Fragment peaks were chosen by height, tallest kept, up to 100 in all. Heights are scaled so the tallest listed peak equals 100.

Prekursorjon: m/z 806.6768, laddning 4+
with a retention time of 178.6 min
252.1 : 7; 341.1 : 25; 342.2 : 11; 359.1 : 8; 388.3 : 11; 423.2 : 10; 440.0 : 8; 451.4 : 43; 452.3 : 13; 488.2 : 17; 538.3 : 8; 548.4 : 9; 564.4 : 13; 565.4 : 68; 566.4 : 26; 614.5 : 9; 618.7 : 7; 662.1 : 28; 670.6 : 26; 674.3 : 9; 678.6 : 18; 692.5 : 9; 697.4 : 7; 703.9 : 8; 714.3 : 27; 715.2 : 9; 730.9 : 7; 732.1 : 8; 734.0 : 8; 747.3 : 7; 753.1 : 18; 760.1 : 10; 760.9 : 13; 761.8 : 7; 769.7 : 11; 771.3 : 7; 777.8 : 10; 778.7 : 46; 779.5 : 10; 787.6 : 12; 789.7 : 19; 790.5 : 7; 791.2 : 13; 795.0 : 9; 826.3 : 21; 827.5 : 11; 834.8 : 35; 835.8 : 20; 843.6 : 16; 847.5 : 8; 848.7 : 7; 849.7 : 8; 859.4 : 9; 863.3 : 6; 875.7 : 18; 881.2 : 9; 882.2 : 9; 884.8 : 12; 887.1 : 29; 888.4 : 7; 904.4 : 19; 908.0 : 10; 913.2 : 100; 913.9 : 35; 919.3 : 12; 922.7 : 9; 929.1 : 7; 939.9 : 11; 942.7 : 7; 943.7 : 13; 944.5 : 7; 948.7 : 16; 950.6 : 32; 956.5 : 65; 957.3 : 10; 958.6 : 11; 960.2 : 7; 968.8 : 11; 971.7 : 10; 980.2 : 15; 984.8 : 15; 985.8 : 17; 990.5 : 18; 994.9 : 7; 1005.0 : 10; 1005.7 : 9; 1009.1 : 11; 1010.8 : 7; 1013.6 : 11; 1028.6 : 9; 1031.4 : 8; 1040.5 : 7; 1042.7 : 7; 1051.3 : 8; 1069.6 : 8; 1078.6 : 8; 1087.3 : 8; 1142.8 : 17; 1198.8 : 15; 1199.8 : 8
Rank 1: [Acetyl]-ASSAEGDEGTVVALAGVLQSGFQELSLNK[TMTpro], high, 90%
PTMs: acetylation on the N-terminus and a TMTpro tag on K29
Chemical formula: C133[13C]7H228N34[15N]2O50
Precursor error: +6.2 ppm
Share of listed intensity explained: 22%
Backbone bonds with an ion: 9 of 28
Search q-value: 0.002
Source protein: Lysophospholipid acyltransferase 5 (LPCAT3, Q6P1A2)
Position in protein: 2-30
Observed mass: 3222.678 Da
What each peak is: b4-18 at 341.1, b4 at 359.1, y5^2 at 440.0, y1 at 451.4, y1 13C at 452.3, b5 at 488.2, y2-17 at 548.4, y2 at 565.4, y2 13C at 566.4, y9^2 at 670.6, y3 at 678.6, b8-18 at 771.3, b17^2 at 778.7, b21^2 at 971.7

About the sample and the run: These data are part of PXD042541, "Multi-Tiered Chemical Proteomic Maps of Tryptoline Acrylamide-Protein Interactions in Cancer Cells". Source organism: Homo sapiens. The sample: strain: Ramos; material: cells. Cleaved with trypsin. These are CID spectra. Expect fragment mass errors of up to 0.5 m/z.